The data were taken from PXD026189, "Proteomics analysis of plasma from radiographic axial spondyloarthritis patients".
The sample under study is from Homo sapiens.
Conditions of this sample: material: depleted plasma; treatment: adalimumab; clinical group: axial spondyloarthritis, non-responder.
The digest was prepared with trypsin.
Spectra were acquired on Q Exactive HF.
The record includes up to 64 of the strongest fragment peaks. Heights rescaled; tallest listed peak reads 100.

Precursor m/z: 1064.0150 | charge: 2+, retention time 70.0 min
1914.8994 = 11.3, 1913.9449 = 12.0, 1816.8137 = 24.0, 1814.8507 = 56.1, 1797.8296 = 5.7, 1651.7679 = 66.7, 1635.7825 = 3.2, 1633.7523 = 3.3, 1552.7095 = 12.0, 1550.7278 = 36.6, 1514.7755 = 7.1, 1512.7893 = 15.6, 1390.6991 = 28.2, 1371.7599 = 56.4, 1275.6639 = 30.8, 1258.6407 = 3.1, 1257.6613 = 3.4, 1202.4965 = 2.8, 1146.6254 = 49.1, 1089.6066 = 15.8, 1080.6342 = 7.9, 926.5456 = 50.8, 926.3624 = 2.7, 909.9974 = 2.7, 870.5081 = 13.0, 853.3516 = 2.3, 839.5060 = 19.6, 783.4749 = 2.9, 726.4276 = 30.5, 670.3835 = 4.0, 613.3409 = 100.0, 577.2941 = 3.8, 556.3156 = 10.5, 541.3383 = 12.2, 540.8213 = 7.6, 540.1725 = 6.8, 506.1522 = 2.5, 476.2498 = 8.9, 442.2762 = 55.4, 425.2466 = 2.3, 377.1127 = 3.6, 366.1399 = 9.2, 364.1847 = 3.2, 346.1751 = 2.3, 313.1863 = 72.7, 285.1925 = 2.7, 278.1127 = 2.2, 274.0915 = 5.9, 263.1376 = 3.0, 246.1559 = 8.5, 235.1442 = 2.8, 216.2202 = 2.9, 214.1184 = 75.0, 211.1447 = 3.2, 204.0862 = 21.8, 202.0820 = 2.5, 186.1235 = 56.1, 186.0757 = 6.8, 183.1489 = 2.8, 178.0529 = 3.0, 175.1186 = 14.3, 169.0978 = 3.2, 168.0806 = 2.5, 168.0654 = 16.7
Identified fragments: {"y1": 175.1186, "y2": 246.1559, "y4": 442.2762, "y5": 556.3156, "y6": 613.3409, "y7": 726.4276, "y8": 839.5060, "y9": 926.5456, "y10": 1089.6066, "y11": 1146.6254, "y12": 1275.6639, "y13": 1390.6991, "y14": 1550.7278, "y15": 1651.7679, "y16": 1814.8507, "b2": 214.1184, "b3": 313.1863, "b4": 476.2498, "b5": 577.2941, "y4-17": 425.2466, "y12-18": 1257.6613, "y12-17": 1258.6407, "y15-18": 1633.7523, "y16-17": 1797.8296, "a2": 186.1235, "a3": 285.1925, "internal VY-28": 235.1442, "internal VY": 263.1376, "internal VYT-18": 346.1751, "internal VYT": 364.1847, "internal TC(+57.02)N(+0.98)": 377.1127, "internal TC(+57.02)N(+0.98)E": 506.1522, "internal YTC(+57.02)N(+0.98)": 540.1725}
Top hit: NVVYTC(+57.02)N(+0.98)EGYSLIGNPVAR
Confidence in the match: 99%
PTMs: carbamidomethylation on C6 and deamidation on N7 | Error: +2.4 ppm | Matched intensity: 75% | Bond coverage: 16 of 18 | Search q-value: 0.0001 | Protein: Complement component C7 (C7, P10643) | Taxon: Homo sapiens | Observed mass: 2126.015 Da